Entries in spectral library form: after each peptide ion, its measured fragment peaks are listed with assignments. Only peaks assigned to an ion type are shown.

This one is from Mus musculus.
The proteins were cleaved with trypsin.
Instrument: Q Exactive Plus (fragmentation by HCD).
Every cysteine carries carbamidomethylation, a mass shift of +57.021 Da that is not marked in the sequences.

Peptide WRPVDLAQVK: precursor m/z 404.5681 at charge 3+
[
[84.045, 190] "Q-NH3 immonium"
[84.081, 335] "K-NH3 immonium"
[86.097, 1000] "L/I immonium"
[88.040, 36] "D immonium"
[101.071, 192] "Q immonium"
[129.102, 324] "y1-H2O"
[130.086, 272] "y1-NH3"
[147.113, 330] "y1"
[159.091, 330] "W immonium"
[246.181, 152] "y2"
[312.154, 52] "internal-PVD"
[319.157, 109] "b5-NH3^2"
[326.160, 133] "b2-NH3"
[343.188, 87] "b2"
[356.229, 59] "y3-H2O"
[357.212, 74] "y3-NH3"
[445.276, 224] "y4"
[468.256, 88] "internal-RPVD"
[513.308, 109] "y9^2"
[539.308, 35] "b4"
[558.360, 88] "y5"
[654.335, 302] "b5"
[673.386, 65] "y6"
]
Reliability: near certain, 99%

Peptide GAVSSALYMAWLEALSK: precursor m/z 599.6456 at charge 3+
[
[129.065, 247] "b2"
[129.102, 545] "y1-H2O"
[130.086, 326] "y1-NH3"
[136.075, 1000] "Y immonium"
[143.117, 745] "internal-AV-CO"
[147.112, 382] "y1"
[159.091, 978] "W immonium"
[171.112, 338] "internal-AV"
[185.127, 162] "internal-AL"
[187.107, 194] "internal-VS"
[201.123, 805] "y4-NH3^2"
[215.139, 298] "internal-LE-CO"
[228.097, 296] "internal-SSA-H2O"
[228.133, 291] "b3"
[234.144, 461] "y2"
[243.132, 310] "internal-LE"
[246.106, 180] "internal-SSA"
[314.171, 279] "internal-LEA"
[322.187, 393] "y6-NH3^2"
[347.226, 252] "y3"
[415.228, 177] "y7-NH3^2"
[418.263, 450] "y4"
[500.249, 196] "internal-AWLE"
[529.300, 172] "y5-H2O"
[547.307, 588] "y5"
[568.307, 164] "b7-H2O"
[586.320, 172] "b7"
[660.393, 899] "y6"
[846.467, 705] "y7"
[917.506, 625] "y8"
[1048.549, 295] "y9"
[1211.613, 199] "y10"
]
Reliability: near certain, 99%

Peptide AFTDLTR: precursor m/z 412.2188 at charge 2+
[
[74.060, 55] "T immonium"
[86.097, 506] "L/I immonium"
[88.040, 31] "D immonium"
[112.087, 26] "R-NH3 immonium"
[120.081, 1000] "F immonium"
[158.092, 31] "y1-NH3"
[175.119, 193] "y1"
[191.117, 359] "a2"
[197.129, 32] "internal-LT-H2O"
[215.138, 33] "internal-LT"
[219.112, 59] "b2"
[259.140, 23] "y2-NH3"
[276.167, 27] "y2"
[367.694, 49] "y6-H2O^2"
[389.249, 172] "y3"
[403.214, 26] "p-H2O^2"
[504.277, 115] "y4"
[605.323, 256] "y5"
]
Reliability: near certain, 98%

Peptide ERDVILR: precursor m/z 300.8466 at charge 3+
[
[72.081, 294] "V immonium"
[84.045, 36] "E-H2O immonium"
[86.097, 1000] "L/I immonium"
[112.087, 27] "R-NH3 immonium"
[158.092, 51] "y1-NH3"
[175.119, 303] "y1"
[201.093, 20] "b3^2"
[268.140, 33] "b2-H2O"
[271.175, 69] "y2-NH3"
[286.150, 19] "b2"
[288.202, 649] "y2"
[383.166, 182] "b3-H2O"
[401.177, 315] "b3"
[401.286, 160] "y3"
[472.250, 87] "a4"
[482.232, 70] "b4-H2O"
[500.245, 163] "b4"
]
Reliability: near certain, 98%